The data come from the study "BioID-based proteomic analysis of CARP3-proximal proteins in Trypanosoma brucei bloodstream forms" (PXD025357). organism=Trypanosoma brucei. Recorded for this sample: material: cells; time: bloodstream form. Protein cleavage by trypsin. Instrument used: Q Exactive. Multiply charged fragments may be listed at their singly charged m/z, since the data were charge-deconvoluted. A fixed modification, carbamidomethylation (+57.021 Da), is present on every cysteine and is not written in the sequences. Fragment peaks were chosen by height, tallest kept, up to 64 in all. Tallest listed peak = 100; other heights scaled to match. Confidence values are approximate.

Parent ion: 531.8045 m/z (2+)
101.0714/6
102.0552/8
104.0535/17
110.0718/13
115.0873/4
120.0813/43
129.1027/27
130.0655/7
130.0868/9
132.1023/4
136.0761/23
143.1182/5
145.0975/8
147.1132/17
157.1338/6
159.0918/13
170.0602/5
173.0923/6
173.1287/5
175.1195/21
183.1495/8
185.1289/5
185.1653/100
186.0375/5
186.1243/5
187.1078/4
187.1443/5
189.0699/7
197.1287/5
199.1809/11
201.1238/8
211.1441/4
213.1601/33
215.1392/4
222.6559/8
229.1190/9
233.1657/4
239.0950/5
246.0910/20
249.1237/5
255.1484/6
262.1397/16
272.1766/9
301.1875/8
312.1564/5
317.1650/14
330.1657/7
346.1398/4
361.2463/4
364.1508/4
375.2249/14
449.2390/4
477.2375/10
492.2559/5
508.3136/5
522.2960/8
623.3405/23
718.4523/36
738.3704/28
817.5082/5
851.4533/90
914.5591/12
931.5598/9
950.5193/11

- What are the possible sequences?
  MGGVPLFTLK
Chance of being right: 0.99

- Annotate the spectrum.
  120.08: immonium F, 718.45: y6, 129.10: y1-H2O, 246.09: b3, 147.11: y1, 104.05: immonium M, 130.09: y1-NH3, 931.56: y9, 189.07: b2, 508.31: y4, 361.25: y3

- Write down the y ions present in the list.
  y1, y3, y4, y6 and y9.

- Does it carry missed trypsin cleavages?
  None were missed.